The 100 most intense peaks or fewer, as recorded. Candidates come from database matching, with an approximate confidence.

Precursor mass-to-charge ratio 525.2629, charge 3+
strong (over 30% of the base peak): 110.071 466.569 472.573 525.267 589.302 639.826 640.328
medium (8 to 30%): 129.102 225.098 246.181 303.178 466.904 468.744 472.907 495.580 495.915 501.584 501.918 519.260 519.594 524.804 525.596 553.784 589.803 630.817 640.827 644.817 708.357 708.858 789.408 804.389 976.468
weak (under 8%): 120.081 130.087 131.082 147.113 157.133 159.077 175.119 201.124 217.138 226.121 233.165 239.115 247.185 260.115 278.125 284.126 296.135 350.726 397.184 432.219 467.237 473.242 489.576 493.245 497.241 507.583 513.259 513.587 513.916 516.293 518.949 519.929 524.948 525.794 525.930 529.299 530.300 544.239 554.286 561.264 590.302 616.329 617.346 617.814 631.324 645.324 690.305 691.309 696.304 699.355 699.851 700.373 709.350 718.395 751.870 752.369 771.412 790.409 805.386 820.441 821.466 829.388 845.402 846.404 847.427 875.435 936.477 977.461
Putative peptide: ASHTAIFREEEQR [very high, 99%]
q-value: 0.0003 | Residues the ladder does not order: F7-R8
Fragment assignments: 110.071 = immonium H, 120.081 = immonium F, 131.082 = a2+, 159.077 = b2+, 175.119 = y1+, 225.098 = SH internal, 239.115 = HT internal, 278.125 = b3-H2O+, 296.135 = b3+, 303.178 = y2+, 397.184 = b4+, 432.219 = y3+, 472.573 = y11+++, 472.907 = y11+++ M+1, 473.242 = y11+++ M+2, 497.241 = y7++, 501.584 = y12+++, 501.918 = y12+++ M+1, 519.260 = precursor-H2O+++, 519.594 = precursor-H2O+++ M+1, 519.929 = precursor-H2O+++ M+2, 544.239 = y4-NH3+, 553.784 = y8++, 554.286 = y8++ M+1, 561.264 = y4+, 589.302 = y9++, 589.803 = y9++ M+1, 590.302 = y9++ M+2, 630.817 = y10-H2O++, 631.324 = y10-H2O++ M+1, 639.826 = y10++, 640.328 = y10++ M+1, 640.827 = y10++ M+2, 690.305 = y5+, 699.355 = y11-H2O++, 699.851 = y11-H2O++ M+1, 708.357 = y11++, 708.858 = y11++ M+1, 751.870 = y12++, 752.369 = y12++ M+1, 829.388 = y6-NH3+

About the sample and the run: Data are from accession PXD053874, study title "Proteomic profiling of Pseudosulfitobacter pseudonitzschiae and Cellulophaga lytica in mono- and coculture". Organisms in this study: Cellulophaga lytica and Pseudosulfitobacter pseudonitzschiae. Conditions of this sample: material: cells from agar colonies; medium: RMAR agar (1.2% agar). Protein digestion was performed with trypsin. Mass spectrometer Orbitrap Exploris 480, fragmentation HCD.